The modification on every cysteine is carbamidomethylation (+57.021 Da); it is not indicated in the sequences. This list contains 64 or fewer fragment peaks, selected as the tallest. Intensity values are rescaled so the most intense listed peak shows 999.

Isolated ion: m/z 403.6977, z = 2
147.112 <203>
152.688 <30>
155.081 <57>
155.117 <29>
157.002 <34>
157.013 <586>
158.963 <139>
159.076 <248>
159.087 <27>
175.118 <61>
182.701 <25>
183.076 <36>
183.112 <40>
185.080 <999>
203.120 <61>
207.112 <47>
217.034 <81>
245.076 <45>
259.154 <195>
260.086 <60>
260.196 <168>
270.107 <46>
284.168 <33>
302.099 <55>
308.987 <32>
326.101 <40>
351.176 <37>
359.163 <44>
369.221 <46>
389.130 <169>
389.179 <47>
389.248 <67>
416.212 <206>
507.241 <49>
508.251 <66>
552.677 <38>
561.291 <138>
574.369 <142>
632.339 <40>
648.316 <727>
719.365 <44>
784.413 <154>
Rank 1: SASGDELK, 98%
Precursor mass error: -1.1 ppm | Intensity explained: 34% | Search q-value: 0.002 | Protein match: Chaperone protein DnaK (dnaK, Q6MNF8) | Position in protein: 572-579 | Order not shown by the fragments: G4-E6
Fragment ions:
y6	648.316
b2	159.076
y1	147.112
internal SGDE	389.130
y2	260.196
y5	561.291
internal SGD	260.086
internal GDE	302.099
y7	719.365
y7-18(2+)	351.176

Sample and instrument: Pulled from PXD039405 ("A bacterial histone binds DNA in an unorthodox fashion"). Conditions of this sample: organism: Bdellovibrio bacteriovorus; material: cells; extract: whole cell extract; method: Q Exactive, HCD, 120 min gradient. Proteins were proteolysed with trypsin. Fragmentation by HCD.